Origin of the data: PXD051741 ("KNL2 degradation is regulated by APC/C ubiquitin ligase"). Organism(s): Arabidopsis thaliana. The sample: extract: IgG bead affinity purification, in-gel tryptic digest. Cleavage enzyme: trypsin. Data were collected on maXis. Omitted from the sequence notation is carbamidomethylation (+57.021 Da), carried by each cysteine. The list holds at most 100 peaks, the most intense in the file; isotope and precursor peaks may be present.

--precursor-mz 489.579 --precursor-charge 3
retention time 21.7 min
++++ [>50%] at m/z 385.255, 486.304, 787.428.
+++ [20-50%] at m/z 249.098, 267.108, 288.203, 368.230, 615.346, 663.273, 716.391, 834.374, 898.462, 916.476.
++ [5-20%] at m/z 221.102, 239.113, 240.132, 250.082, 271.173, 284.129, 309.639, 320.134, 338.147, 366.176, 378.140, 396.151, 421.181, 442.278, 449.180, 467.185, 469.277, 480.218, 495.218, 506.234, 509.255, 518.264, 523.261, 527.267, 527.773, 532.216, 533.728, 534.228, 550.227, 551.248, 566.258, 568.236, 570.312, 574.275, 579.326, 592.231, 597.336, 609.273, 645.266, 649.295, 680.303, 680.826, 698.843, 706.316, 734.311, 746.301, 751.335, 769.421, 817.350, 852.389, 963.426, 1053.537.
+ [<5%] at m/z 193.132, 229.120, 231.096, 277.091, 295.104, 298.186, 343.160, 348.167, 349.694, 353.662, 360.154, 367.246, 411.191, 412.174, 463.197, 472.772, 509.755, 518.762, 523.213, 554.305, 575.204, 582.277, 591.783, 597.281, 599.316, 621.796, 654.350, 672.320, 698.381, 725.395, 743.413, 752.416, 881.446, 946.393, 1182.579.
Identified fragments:
  288.20 y2 +LR
  385.26 y3 +P
  193.13 y3 2+
  486.30 y4 +T
  615.35 y5 +E
  716.39 y6 +T
  787.43 y7 +A
  916.48 y8 +E
  1053.54 y9 +H
  527.27 y9 2+
  1182.58 y10 +E
  591.78 y10 2+
  551.25 b5
  680.30 b6 +E
  751.34 b7 +A
  852.39 b8 +T
  271.17 y2-NH3
  367.25 y3-H2O
  368.23 y3-NH3
  469.28 y4-NH3
  597.34 y5-H2O
  698.38 y6-H2O
  349.69 y6-H2O 2+
  769.42 y7-H2O
  898.46 y8-H2O
  518.26 y9-H2O 2+
  534.23 b5-NH3
  663.27 b6-NH3
  734.31 b7-NH3
  834.37 b8-H2O
  963.43 b9-H2O
  523.26 a5
  229.12 int(VE)
  231.10 int(TE)
  239.11 int(EH-CO)
  249.10 int(EH-H2O)
  267.11 int(EH)
  320.13 int(HEA-H2O)
  338.15 int(HEA)
  343.16 int(NVE)
  348.17 int(VEH-H2O)
  366.18 int(VEH)
  378.14 int(EHE-H2O)
  396.15 int(EHE)
  467.19 int(EHEA)
  480.22 int(NVEH)
  495.22 int(VEHE)
  518.76 y9-H2O 2+ 13C
  527.77 y9 2+ 13C
Best candidate: ANVEHEATETPLR
Probability correct: 99%
PTMs: none; Theoretical neutral mass: 1465.7161 Da; Explained intensity: 75%; Cleavages seen: 9 of 12; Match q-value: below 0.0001; Precursor neutral mass: 1465.715 Da